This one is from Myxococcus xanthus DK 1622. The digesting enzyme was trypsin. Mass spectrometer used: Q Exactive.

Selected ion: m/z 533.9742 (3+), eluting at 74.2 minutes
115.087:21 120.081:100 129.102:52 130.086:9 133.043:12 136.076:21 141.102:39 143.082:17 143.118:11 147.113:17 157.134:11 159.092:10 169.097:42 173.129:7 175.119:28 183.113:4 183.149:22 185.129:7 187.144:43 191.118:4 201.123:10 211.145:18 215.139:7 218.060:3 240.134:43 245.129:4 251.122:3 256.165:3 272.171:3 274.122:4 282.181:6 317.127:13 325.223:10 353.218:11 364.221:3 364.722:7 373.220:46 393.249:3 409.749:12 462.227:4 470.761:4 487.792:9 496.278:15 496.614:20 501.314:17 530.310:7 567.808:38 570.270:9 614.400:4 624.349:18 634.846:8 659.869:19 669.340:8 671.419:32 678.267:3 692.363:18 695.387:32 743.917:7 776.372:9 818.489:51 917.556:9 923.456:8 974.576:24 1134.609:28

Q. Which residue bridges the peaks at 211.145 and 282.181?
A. Gap 71.036: alanine (A), residue mass 71.037.

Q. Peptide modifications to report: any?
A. Modified: yes (carbamidomethylation on C6).

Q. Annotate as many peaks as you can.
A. 175.119 y1 +R, 373.220 y3 +PT, 501.314 y4 +K, 614.400 y5 +L, 671.419 y6 +G, 818.489 y7 +F, 409.749 y7 2+, 917.556 y8 +V, 974.576 y9 +G, 487.792 y9 2+, 1134.609 y10 +C(cam), 567.808 y10 2+, 624.349 y11 2+ +L, 659.869 y12 2+ +A, 695.387 y13 2+ +A, 743.917 y14 2+ +P, 496.278 y14 3+, 211.145 b2 +IP, 282.181 b3 +A, 353.218 b4 +A, 183.149 a2, 325.223 a4, 115.087 internal-AA-CO, 141.102 internal-PA-CO, 143.082 internal-AA, 157.134 internal-AL-CO, 169.097 internal-PA, 185.129 internal-AL, 218.060 internal-C(cam)G, 240.134 internal-PAA, 256.165 internal-AAL, 274.122 internal-LC(cam), 317.127 internal-C(cam)GV, 570.270 internal-PAALC(cam)G, 120.081 immonium F, 133.043 immonium C(cam), 496.614 y14 3+ 13C

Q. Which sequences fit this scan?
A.
1. IPAALC(cam)GVFGLKPTR - 0.99